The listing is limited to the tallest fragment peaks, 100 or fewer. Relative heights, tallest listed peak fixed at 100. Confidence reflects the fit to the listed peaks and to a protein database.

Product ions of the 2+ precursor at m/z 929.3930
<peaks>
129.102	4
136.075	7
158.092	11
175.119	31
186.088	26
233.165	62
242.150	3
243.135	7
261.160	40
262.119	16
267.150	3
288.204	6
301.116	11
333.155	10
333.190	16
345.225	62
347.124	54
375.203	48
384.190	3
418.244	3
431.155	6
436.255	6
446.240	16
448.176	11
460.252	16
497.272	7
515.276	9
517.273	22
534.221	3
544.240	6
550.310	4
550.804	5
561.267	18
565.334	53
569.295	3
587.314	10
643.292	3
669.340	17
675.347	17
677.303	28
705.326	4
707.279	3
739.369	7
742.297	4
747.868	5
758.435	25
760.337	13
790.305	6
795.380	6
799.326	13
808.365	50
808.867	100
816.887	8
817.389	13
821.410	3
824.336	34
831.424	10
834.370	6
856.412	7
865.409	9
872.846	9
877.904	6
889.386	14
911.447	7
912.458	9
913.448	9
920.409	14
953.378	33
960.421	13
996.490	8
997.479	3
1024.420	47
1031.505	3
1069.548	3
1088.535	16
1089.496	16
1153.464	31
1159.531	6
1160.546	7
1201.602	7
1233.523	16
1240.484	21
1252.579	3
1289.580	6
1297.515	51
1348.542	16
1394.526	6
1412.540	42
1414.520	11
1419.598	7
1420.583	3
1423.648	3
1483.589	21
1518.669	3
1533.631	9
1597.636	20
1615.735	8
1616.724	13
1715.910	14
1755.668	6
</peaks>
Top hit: IFNADGSEAEM(+15.99)C(+57.02)GN(+0.98)GIR
Reliability: 99%
Chemical formula: C74H116N22O30S2
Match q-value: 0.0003
Measured neutral mass: 1856.771 Da
Order taken from the database: none
Peak identities: y1 = 175.119 | y2 = 288.204 | y3 = 345.225 | y4 = 460.252 | y5 = 517.273 | y6 = 677.303 | y7 = 824.336 | y8 = 953.378 | y9 = 1024.420 | y10 = 1153.464 | y11 = 1240.484 | y12 = 1297.515 | y13 = 1412.540 | y14 = 1483.589 | y14^2 = 742.297 | y15 = 1597.636 | y16^2 = 872.846 | b2 = 261.160 | b3 = 375.203 | b4 = 446.240 | b5 = 561.267 | b7 = 705.326 | b8 = 834.370 | y1-NH3 = 158.092 | y7-CH4SO = 760.337 | y8-CH4SO = 889.386 | y9-CH4SO = 960.421 | y12-CH4SO = 1233.523 | y13-CH4SO = 1348.542 | y13-H2O = 1394.526 | y15-CH4SO = 1533.631 | y15-H2O^2 = 790.305 | b5-NH3 = 544.240 | a2 = 233.165 | a4 = 418.244 | NA internal = 186.088 | FN internal = 262.119 | NAD internal = 301.116 | FNA internal = 333.155

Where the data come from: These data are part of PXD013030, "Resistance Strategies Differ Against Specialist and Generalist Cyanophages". Recorded for this sample: organism: Synechococcus; treatment: cyanophage infection. Digestion enzyme: trypsin. The mass spectrometer used was Q Exactive, with HCD as the fragmentation method.